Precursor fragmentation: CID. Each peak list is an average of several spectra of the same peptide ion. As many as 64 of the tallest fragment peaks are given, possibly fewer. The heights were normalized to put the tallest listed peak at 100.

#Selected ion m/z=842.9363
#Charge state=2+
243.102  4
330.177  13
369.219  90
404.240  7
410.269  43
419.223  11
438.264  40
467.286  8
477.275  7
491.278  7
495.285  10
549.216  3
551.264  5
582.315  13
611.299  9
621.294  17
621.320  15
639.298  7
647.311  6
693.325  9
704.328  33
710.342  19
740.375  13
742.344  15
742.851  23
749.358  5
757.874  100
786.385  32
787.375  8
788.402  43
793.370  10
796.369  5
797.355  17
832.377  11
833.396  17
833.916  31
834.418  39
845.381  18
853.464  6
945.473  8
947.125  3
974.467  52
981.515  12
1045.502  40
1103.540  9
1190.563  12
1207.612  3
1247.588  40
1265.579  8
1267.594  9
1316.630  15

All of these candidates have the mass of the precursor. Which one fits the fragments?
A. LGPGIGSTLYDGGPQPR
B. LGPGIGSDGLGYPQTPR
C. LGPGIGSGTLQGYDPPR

Select C (LGPGIGSGTLQGYDPPR).

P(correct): 99%
Assigned peaks: 369.219 y(3), 410.269 a(5), 438.264 b(5), 467.286 a(6), 477.275 b(6)-H2O, 495.285 b(6), 582.315 b(7), 621.320 b(8)-H2O, 647.311 y(5), 704.328 y(6), 740.375 b(9), 749.358 y(15)-NH3 2+, 757.874 y(15) 2+, 786.385 y(16) 2+, 832.377 y(7), 833.916 parent-H2O 2+, 834.418 parent-NH3 2+, 853.464 b(10), 945.473 y(8), 981.515 b(11), 1103.540 y(10), 1190.563 y(11), 1247.588 y(12), 1316.630 b(14)